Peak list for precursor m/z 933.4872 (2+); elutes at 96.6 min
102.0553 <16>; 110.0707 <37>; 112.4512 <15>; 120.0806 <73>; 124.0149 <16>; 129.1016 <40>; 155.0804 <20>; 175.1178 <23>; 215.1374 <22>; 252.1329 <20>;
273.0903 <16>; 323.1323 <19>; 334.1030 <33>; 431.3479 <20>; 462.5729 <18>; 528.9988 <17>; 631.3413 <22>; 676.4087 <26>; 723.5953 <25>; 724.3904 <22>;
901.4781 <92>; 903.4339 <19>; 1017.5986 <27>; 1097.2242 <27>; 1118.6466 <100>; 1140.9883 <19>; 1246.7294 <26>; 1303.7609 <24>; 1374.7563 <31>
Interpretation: DAM(ox)ASAGKTLVELFGLAR
Probability correct: 90%
Alternative assignments: none found
Chemical formula: C81H136N22O26S
Theoretical neutral mass: 1864.9717 Da
Precursor mass error: -6.3 ppm
Matched intensity: 40%
Backbone bonds with an ion: 7 of 17
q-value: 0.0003
Organism: Streptomyces coelicolor
Neutral mass: 1864.960 Da
Fragment annotation:
102.0553 <16> (immonium E); 110.0707 <37> (unknown); 112.4512 <15> (unknown); 120.0806 <73> (immonium F); 124.0149 <16> (unknown); 129.1016 <40> (unknown); 155.0804 <20> (unknown); 175.1178 <23> (y1); 215.1374 <22> (unknown); 252.1329 <20> (unknown);
273.0903 <16> (unknown); 323.1323 <19> (unknown); 334.1030 <33> (b3); 431.3479 <20> (unknown); 462.5729 <18> (unknown); 528.9988 <17> (unknown); 631.3413 <22> (unknown); 676.4087 <26> (y6); 723.5953 <25> (unknown); 724.3904 <22> (unknown);
901.4781 <92> (unknown); 903.4339 <19> (unknown); 1017.5986 <27> (y9); 1097.2242 <27> (unknown); 1118.6466 <100> (y10); 1140.9883 <19> (unknown); 1246.7294 <26> (y11); 1303.7609 <24> (y12); 1374.7563 <31> (unknown)

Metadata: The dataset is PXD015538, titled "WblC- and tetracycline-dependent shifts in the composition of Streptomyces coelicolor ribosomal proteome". The sample was prepared from Streptomyces coelicolor A3(2). For digestion, trypsin was used. Instrument used: Q Exactive. Fragmentation used: HCD.